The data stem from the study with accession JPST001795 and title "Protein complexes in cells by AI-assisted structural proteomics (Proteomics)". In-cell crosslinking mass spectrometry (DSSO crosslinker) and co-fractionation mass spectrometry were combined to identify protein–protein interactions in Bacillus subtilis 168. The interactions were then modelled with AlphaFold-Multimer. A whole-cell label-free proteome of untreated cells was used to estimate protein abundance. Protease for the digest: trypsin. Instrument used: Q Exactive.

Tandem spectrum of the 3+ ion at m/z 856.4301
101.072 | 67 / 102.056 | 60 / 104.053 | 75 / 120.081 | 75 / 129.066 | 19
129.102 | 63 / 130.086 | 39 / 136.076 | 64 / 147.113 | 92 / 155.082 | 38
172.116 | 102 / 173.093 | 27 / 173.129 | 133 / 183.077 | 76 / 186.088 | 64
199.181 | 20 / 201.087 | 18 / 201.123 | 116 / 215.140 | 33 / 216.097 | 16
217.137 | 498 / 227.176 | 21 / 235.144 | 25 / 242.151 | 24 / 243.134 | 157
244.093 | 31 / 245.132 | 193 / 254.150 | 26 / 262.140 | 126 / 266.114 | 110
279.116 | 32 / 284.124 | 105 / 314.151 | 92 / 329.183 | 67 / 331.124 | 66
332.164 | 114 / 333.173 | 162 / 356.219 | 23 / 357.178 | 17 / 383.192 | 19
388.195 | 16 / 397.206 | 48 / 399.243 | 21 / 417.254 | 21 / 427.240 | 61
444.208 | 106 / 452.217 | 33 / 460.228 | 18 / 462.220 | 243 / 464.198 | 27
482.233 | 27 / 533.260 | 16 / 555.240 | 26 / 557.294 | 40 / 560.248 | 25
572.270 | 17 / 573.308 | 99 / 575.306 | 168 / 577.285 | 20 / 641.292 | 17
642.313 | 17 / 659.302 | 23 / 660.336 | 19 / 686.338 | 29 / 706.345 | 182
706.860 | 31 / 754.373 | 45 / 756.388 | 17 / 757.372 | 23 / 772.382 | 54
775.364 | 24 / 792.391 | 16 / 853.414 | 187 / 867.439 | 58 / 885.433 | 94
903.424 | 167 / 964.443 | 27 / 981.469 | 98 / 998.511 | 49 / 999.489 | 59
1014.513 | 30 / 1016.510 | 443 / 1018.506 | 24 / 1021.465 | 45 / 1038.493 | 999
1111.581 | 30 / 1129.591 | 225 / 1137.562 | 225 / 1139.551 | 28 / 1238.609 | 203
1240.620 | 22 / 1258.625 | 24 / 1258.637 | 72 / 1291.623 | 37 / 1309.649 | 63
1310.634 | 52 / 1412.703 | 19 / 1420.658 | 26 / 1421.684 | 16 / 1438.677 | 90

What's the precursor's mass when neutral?
Using (m/z − 1.00728) × 3, the mass is 2566.268 Da.

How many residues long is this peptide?
A total of 23 residues.

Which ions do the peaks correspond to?
imm Q (101.07), imm E (102.06), imm M (104.05), imm F (120.08), y1-H2O (129.10), y1-NH3 (130.09), y1 (147.11), internal-AT-H2O (155.08), internal-AT (173.09), internal-IS-CO (173.13), internal-EA-H2O (183.08), internal-GQ (186.09), internal-LL-CO (199.18), internal-EA (201.09), internal-IS (201.12), internal-LE-CO (215.14), internal-QS (216.10), a2 (217.14), internal-LL (227.18), internal-LQ (242.15), internal-LE (243.13), internal-DQ (244.09), b2 (245.13), y2 (262.14), internal-FM (279.12), b3-H2O (314.15), internal-SLQ (329.18), internal-QSD (331.12), b3 (332.16), y3 (333.17), internal-LLE (356.22), internal-DQL (357.18), b4-H2O (427.24), y4-H2O (444.21), y4 (462.22), internal-GQFM (464.20), y8-H2O^2 (482.23), y5-H2O (557.29), b5 (573.31), y5 (575.31), b6 (660.34), y6 (706.35), b7 (775.36), y7 (853.41), b8 (903.42), y8-NH3 (964.44), y8 (981.47), b9-NH3 (999.49), b9 (1016.51), y9-NH3 (1021.47), y9 (1038.49), b10-H2O (1111.58), b10 (1129.59), y10 (1137.56), y11 (1238.61), b11-H2O (1240.62), b11 (1258.64), y12 (1309.65), b13-H2O (1412.70), y13 (1438.68)

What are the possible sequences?
MISLQSDQLLEATVGQFMIEADK 99%